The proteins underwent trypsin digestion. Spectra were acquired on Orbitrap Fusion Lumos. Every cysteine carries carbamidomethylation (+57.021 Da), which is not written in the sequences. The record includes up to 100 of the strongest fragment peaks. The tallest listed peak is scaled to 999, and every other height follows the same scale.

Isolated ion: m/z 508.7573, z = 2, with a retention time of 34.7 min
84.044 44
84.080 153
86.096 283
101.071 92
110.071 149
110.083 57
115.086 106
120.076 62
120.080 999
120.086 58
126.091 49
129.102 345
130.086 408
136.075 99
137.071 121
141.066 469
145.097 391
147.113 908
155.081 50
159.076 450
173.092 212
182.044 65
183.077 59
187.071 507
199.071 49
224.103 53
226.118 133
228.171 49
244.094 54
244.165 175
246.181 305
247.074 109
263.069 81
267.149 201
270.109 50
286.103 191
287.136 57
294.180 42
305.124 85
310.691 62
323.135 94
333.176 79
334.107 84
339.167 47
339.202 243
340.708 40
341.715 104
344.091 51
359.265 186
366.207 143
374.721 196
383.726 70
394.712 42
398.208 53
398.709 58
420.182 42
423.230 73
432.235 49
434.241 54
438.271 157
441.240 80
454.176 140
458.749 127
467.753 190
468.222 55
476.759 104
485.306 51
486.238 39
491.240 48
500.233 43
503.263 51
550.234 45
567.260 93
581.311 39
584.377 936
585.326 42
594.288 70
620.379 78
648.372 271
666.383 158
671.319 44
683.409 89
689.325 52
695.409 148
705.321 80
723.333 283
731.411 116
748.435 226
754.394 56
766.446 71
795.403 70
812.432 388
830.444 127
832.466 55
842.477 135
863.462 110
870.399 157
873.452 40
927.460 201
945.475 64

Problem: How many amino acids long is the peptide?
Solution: Number of residues: 8.

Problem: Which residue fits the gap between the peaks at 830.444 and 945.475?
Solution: The step is 115.031; aspartate (D) has residue mass 115.027 and matches it.

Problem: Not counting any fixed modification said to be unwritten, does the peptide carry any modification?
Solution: The answer is no.

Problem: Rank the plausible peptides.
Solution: ADGWRHFK (strong, 95%)

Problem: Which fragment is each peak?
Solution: imm. F at 120.080 | y1 at 147.113 | b2 at 187.071 | a2 at 159.076 | y1-NH3 at 130.086 | y1-H2O at 129.102 | b6 at 723.333 | y7-H2O at 927.460 | b7 at 870.399 | imm. K-NH3 at 84.080 | imm. H at 110.071 | y6 at 830.444 | b6-H2O at 705.321 | y7 at 945.475 | b3 at 244.094 | y2 at 294.180

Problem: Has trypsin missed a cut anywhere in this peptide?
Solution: 1, on the C-terminal side of R5.

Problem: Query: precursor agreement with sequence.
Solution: Taking 508.7567 as the calculated m/z, the error equals +1.2 ppm.

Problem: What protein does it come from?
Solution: Bacterial repeat domain-containing protein (CTM53_10790, A0AAJ3RP48), residues 941 to 948 (other genes whose proteins hold it: 7).

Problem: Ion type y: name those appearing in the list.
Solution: y1, y2, y6 and y7.